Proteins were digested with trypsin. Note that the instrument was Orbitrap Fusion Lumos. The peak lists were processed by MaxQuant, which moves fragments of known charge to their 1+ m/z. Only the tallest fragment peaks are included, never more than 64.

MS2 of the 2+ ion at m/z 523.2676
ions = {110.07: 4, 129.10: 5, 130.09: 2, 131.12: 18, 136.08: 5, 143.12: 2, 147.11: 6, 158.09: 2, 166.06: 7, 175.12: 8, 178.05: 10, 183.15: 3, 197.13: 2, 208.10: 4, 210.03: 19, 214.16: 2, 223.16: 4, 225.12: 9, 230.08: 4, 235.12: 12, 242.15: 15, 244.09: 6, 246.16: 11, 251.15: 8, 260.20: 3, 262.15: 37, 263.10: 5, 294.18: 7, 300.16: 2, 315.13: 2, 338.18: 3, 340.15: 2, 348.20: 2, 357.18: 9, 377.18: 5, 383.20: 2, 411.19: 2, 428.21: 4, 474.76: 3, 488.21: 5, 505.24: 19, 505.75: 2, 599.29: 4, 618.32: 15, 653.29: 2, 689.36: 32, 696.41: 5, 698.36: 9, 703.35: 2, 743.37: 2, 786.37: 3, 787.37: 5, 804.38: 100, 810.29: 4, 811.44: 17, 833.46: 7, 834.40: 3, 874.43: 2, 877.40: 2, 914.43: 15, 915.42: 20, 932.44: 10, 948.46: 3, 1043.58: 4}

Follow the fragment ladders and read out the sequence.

With m/z 523.2676 and charge 2+, the precursor has a neutral mass of 1044.521 Da.

y ladder (C-terminus first), start = water + proton (19.018):
y1 175.12: +156.10 = R
y2 262.15: +87.03 = S
y3 377.18: +115.03 = D
y4 505.24: +128.06 = Q
y5 618.32: +113.08 = L/I
y6 689.36: +71.04 = A
y7 804.38: +115.02 = D
y8 932.44: +128.06 = Q
Gap from the last y ion to MH+: 113.09 = L/I

b ladder as read from the N-terminus, with a proton (1.007) as the base:
b2 242.15: +241.14 = possibly L/I + Q (order not shown)
b3 357.18: +115.03 = D
b4 428.21: +71.03 = A

The matched peptide is LQDALQDSR, calculated mass 1044.520 Da. Telling L from I takes more than these masses.

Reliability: 0.99
Assignments: 804.38 [y7], 262.15 [y2], 689.36 [y6], 915.42 [y8-NH3], 505.24 [y4], 242.15 [b2], 618.32 [y5], 914.43 [y8-H2O], 932.44 [y8], 225.12 [b2-NH3], 357.18 [b3], 175.12 [y1], 244.09 [internal QD], 377.18 [y3], 488.21 [y4-NH3], 787.37 [y7-NH3], 428.21 [b4], 786.37 [y7-H2O], 300.16 [internal DAL], 315.13 [internal QDA], 411.19 [b4-NH3], 214.16 [a2], 340.15 [b3-NH3], 158.09 [y1-NH3]